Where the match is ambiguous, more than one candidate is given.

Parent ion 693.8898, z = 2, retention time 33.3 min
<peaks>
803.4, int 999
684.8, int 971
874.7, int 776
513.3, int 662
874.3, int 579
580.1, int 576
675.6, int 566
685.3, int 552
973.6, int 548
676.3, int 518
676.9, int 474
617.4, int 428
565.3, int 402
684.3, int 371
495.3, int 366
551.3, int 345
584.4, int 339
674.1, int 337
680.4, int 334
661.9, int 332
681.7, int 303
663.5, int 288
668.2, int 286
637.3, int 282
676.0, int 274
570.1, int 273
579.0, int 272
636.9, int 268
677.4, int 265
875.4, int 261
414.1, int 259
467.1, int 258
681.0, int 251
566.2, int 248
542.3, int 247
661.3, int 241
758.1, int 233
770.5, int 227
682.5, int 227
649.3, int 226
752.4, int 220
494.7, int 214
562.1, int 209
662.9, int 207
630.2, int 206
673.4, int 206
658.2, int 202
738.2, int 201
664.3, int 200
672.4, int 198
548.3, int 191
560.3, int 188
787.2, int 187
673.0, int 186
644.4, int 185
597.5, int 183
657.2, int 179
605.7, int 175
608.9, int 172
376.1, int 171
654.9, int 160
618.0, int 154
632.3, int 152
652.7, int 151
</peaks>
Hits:
- LGDKVASVQISNR, probability 99%
Modified residues: none
Molecular formula: C58H103N19O20
Calculated mass: 1385.7627 Da
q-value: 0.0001
Measured neutral mass: 1385.765 Da
Order not fixed by the main ion series: S7-V8, Q9-I10, S11-R13
Fragment annotation:
  803.4 y(7)
  684.8 precursor-H2O^2+
  513.3 b(5)
  874.3 y(8)
  973.6 y(9)
  617.4 y(5)
  495.3 b(5)-H2O
  551.3 y(10)^2+
  584.4 b(6)
  637.3 y(12)^2+
  414.1 b(4)
  770.5 b(8)
  752.4 b(8)-H2O
  608.9 y(11)^2+
  376.1 y(3)

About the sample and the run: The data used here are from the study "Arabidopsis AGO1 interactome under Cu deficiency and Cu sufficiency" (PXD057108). Organism: Arabidopsis thaliana. Sample details: strain: Col-0; material: seedlings; time: 12 days growth; extract: Strep-Tactin affinity purification of TST-AGO1 complexes. Protein cleavage by trypsin. Instrument: Orbitrap Fusion; fragmentation: CID. The fragment scans are low resolution (about ±0.5 m/z).